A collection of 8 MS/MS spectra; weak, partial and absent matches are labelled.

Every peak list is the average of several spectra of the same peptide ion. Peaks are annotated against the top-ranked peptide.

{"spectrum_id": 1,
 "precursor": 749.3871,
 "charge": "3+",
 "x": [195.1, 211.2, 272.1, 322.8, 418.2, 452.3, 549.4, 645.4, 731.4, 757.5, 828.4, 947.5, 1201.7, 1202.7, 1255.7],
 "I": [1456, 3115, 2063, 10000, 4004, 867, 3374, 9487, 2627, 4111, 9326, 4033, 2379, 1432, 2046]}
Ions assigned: y2-NH3+ 272.1, y5++ 322.8, y3+ 418.2, y6+ 757.5, y7+ 828.4, b10-H3PO4+ 947.5, y10+ 1201.7, y10+ iso1 1202.7, b12+ 1255.7
First choice: LLAT[Phospho]PTPLGTPLYAIPEENR (0.40); or LLATPT[Phospho]PLGTPLYAIPEENR (0.35); or LLATPTPLGT[Phospho]PLYAIPEENR (0.15)
The fragments leave the site open.

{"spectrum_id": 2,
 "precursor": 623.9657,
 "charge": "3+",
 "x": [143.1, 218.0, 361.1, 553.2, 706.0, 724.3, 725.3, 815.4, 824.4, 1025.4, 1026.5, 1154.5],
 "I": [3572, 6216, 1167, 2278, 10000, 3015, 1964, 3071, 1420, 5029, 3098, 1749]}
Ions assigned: y4+ 361.1, b13++ 706.0, b6+ 724.3, b9+ 1025.4, b9+ iso1 1026.5
First choice: LERPVEGDEAGQEVAAAE (0.60)

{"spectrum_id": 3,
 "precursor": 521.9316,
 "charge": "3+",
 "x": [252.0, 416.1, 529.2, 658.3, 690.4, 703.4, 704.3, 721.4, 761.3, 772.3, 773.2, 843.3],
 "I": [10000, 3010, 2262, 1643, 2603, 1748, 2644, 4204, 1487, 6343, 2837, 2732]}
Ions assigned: b2+ 252.0, y6-H2O+ 703.4, y6-NH3+ 704.3, y6+ 721.4, b6+ 772.3, b6+ iso1 773.2, b7+ 843.3
First choice: NHYLEDANTVFLK (0.90)
Mods: none
Calculated monoisotopic mass: 1562.7729 Da
Bond coverage: 3 of 12
Residues whose order the peaks leave open: N1-H2, Y3-D6, N8-K13

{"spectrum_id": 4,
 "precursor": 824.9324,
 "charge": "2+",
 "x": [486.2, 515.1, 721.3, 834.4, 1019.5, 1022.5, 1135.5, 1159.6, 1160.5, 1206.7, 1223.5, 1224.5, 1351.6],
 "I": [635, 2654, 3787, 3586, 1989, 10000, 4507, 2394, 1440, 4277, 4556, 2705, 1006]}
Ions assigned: y7+ 721.3, y8+ 834.4, y10+ 1019.5, y12+ 1223.5, y12+ iso1 1224.5, y13+ 1351.6
First choice: LALQGM[Oxidation]NALLEGSTSK (0.90)
Mods: oxidation on M6
Calculated monoisotopic mass: 1647.8502 Da
Bond coverage: 5 of 15
Protein: Acetolactate synthase 1, chloroplastic (ALS1, Q41768)
Residues whose order the peaks leave open: L1-L3, G5-M6, N7-A8, L10-K16

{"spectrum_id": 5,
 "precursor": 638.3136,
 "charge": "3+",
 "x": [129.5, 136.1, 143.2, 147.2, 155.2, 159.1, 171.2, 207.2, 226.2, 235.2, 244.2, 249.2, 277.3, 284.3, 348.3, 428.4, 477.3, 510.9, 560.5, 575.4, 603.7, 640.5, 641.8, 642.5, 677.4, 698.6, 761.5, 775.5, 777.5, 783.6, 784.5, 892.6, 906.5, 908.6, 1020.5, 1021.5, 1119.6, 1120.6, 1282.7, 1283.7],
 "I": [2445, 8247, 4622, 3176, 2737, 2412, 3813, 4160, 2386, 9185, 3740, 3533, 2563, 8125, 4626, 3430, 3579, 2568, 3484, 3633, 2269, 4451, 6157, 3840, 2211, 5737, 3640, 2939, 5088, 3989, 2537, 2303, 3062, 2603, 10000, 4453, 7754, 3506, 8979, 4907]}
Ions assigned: imm(Y) 136.1, y1+ 147.2, imm(W) 159.1, a2+ 207.2, b2+ 235.2, b3+ 348.3, y10+++ 428.4, y4+ 477.3, y8++ 510.9, y9++ 560.5, y5+ 640.5, y10++ 641.8, y11++ 698.6, y6+ 777.5, y13++ 783.6, y7+ 906.5, y8+ 1020.5, y8+ iso1 1021.5, y9+ 1119.6, y9+ iso1 1120.6, y10+ 1282.7, y10+ iso1 1283.7
First choice: M[Oxidation]SIGLIYVNEHYSGWK (0.99)
Mods: oxidation on M1
Calculated monoisotopic mass: 1911.9189 Da
Bond coverage: 11 of 15
Residues whose order the peaks leave open: M1-S2, G4-L5, S13-W15

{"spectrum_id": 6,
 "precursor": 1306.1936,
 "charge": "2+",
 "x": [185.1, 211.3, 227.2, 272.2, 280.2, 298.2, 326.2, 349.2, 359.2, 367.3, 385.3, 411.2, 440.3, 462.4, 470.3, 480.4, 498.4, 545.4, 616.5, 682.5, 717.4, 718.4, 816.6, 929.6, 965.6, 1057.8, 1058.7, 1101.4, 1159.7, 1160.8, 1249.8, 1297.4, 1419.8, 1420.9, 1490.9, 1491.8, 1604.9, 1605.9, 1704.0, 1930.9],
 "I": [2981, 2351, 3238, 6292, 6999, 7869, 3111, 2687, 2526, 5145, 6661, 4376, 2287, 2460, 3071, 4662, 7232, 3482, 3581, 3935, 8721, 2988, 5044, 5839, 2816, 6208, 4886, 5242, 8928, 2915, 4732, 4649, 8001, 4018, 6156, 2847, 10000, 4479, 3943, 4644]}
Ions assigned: b2+ 211.3, y2+ 272.2, b3-H2O+ 280.2, b3+ 298.2, y3-H2O+ 367.3, y3+ 385.3, b4+ 411.2, a5+ 470.3, b5-H2O+ 480.4, b5+ 498.4, y4+ 545.4, y5+ 616.5, b7+ 682.5, y6+ 717.4, y6+ iso1 718.4, y7+ 816.6, y8+ 929.6, y17++ 965.6, y19++ 1057.8, y20++ 1101.4, y10+ 1159.7, y10+ iso1 1160.8, y23++ 1249.8, precursor-H2O++ 1297.4, y12+ 1419.8, y12+ iso1 1420.9, y13+ 1490.9, y13+ iso1 1491.8, y14+ 1604.9, y14+ iso1 1605.9, y15+ 1704.0
First choice: LPSLSPSPEVNALFTELVTAC[Carbamidomethyl]IPR (0.99)
Mods: carbamidomethylation on C21
Calculated monoisotopic mass: 2610.3727 Da
Bond coverage: 18 of 23
Residues whose order the peaks leave open: P6-S7, P8-E9, L13-F14, T15-E16, P23-R24

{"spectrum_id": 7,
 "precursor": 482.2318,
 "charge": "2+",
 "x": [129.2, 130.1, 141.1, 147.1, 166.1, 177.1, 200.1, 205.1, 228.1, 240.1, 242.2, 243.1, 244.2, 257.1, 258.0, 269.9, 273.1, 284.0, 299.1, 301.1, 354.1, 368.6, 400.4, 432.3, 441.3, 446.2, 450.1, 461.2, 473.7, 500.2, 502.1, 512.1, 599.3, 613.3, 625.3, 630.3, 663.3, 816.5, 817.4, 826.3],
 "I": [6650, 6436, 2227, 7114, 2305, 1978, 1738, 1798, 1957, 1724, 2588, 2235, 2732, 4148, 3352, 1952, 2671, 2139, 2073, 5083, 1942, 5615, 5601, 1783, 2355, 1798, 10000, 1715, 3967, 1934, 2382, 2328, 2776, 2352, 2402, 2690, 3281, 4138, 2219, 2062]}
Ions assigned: y1+ 147.1, a2+ 177.1, b2+ 205.1, y2-H2O+ 257.1, y4+ 502.1, y5-NH3+ 613.3, y5+ 630.3, y7+ 816.5
First choice: M[Oxidation]GEQNIQK (0.99)
Mods: oxidation on M1
Calculated monoisotopic mass: 962.4491 Da
Bond coverage: 5 of 7
Residues whose order the peaks leave open: N5-Q7

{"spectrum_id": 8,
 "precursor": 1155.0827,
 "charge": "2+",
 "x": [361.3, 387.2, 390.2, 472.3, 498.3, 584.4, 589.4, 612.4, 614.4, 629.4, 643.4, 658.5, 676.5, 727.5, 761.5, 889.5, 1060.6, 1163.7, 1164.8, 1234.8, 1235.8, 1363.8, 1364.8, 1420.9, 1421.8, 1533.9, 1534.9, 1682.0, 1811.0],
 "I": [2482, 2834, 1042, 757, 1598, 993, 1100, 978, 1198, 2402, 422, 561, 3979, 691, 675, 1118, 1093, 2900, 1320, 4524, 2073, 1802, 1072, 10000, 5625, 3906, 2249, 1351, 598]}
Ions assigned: y3+ 361.3, a4+ 472.3, y5+ 589.4, b5-NH3+ 612.4, b5+ 629.4, y6-H2O+ 658.5, y6+ 676.5, b7+ 889.5, y10+ 1163.7, y10+ iso1 1164.8, y11+ 1234.8, y11+ iso1 1235.8, y12+ 1363.8, y12+ iso1 1364.8, y13+ 1420.9, y13+ iso1 1421.8, y14+ 1533.9, y14+ iso1 1534.9
First choice: LEEQEFLGEATC[Carbamidomethyl]LLSEVITK (0.90)
Mods: carbamidomethylation on C12
Calculated monoisotopic mass: 2308.1508 Da
Bond coverage: 9 of 19
Residues whose order the peaks leave open: L1-E5, T11-L14, E16-V17, I18-K20

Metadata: Organism: Zea mays. The technique used to fragment the peptides was HCD. Expect fragment mass errors of up to 0.5 m/z.